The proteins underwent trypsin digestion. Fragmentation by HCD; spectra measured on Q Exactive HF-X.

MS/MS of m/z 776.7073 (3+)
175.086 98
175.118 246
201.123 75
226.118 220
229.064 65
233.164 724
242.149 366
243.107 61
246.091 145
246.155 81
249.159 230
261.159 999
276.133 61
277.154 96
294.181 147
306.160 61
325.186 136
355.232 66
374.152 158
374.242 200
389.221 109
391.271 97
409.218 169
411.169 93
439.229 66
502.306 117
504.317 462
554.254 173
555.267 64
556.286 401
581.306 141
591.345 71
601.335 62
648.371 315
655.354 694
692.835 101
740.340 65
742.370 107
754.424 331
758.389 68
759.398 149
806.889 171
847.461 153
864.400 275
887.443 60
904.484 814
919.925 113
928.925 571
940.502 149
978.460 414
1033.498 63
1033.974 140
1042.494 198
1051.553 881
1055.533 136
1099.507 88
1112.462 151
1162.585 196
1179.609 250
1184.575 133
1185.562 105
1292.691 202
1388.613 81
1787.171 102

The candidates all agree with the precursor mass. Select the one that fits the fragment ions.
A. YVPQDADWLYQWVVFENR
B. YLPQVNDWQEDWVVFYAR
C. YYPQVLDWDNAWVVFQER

The answer is YLPQVNDWQEDWVVFYAR, option B.

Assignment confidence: near certain, 99%
Fragment assignments: 175.118 is y1, 246.155 is y2, 249.159 is a2, 277.154 is b2, 325.186 is PQV internal, 409.218 is y3, 439.229 is PQVN internal, 554.254 is PQVND internal, 556.286 is y4, 601.335 is b5, 655.354 is y5, 740.340 is PQVNDW internal, 754.424 is y6, 864.400 is y13^2, 940.502 is y7, 1055.533 is y8, 1184.575 is y9, 1388.613 is b11